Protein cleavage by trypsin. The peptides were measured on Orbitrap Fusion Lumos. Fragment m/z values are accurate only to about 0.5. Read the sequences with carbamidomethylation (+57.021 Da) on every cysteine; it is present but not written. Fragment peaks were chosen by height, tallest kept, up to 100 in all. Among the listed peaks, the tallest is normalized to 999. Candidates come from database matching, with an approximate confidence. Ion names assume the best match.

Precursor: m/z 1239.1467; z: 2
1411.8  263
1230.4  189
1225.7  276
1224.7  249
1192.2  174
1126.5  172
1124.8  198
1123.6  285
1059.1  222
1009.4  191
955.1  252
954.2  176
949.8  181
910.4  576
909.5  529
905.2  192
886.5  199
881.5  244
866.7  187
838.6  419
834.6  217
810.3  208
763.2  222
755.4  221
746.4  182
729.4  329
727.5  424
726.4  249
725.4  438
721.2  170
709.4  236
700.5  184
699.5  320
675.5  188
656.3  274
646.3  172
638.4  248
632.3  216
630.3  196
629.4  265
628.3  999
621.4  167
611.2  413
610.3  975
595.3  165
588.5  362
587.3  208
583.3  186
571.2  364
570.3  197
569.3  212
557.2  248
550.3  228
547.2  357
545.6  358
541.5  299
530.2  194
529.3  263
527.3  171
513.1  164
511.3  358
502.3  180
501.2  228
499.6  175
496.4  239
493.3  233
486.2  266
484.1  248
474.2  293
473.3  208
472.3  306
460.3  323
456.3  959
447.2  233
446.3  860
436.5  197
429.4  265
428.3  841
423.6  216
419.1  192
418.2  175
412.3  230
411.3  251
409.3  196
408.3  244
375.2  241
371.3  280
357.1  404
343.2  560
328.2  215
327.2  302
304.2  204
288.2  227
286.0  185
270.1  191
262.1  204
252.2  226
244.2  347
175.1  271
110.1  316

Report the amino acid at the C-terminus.
Lysine, i.e. K.

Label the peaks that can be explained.
262.1 is y2 +DK; 460.3 is y4 +VV; 588.5 is y5 +Q; 725.4 is y6 +H; 838.6 is y7 +I; 1123.6 is y10 +GEV; 955.1 is y16^2; 343.2 is b3 +LDN; 456.3 is b4 +I; 569.3 is b5 +I; 755.4 is b6 +W; 1411.8 is b12; 244.2 is y2-H2O; 727.5 is a6; 1126.5 is a9; 1059.1 is b18^2 or y18-H2O^2; 1230.4 is prec-H2O^2; 110.1 is Imm-H; 726.4 is y6 isotope; 1124.8 is y10 isotope

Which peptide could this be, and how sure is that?
LDNIIWFDHLSGEVIHQVVDK (high)

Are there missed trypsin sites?
No, none.